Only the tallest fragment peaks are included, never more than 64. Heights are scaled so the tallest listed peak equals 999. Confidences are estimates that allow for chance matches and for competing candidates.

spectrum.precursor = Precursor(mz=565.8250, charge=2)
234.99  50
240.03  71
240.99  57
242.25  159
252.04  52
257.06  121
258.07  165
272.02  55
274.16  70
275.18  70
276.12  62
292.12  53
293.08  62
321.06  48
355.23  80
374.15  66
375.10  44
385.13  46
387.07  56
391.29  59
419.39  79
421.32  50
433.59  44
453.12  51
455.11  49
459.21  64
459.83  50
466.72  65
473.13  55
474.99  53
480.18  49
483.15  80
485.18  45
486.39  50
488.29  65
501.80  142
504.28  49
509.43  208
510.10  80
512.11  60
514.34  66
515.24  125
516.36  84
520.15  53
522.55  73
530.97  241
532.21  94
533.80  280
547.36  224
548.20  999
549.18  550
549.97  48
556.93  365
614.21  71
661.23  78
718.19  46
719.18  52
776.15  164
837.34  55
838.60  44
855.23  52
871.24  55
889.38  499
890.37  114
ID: IKLDQKEEK, probability 99%
Precursor mass error: +1.0 ppm
Explained intensity: 29%
Measured neutral mass: 1129.635 Da
Peak labels: b(2) at 242.25 | y(2)-H2O or y(4)-H2O²⁺ at 258.07 | b(3) at 355.23 | y(3)-H2O at 387.07 | b(4)-NH3 at 453.12 | y(8)²⁺ at 509.43 | y(4)-H2O at 515.24 | parent-H2O²⁺ at 556.93 | y(5) at 661.23 | y(6) at 776.15 | b(7)-H2O at 837.34 | y(7) at 889.38 | y(7) 13C at 890.37

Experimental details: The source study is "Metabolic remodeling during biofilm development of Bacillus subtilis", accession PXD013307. The sample was sourced from Bacillus subtilis subsp. subtilis NCIB 3610 = ATCC 6051 = DSM 10. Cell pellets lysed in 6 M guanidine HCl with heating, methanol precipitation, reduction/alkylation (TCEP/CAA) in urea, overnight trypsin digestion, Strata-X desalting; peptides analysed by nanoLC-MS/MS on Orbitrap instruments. The sample: strain: NCIB 3610; material: pellicle biofilm cells; time: 28 h. The proteins were cleaved with trypsin. Method used for fragmentation: HCD. Fragments were measured at unit resolution, so match them within 0.5 m/z.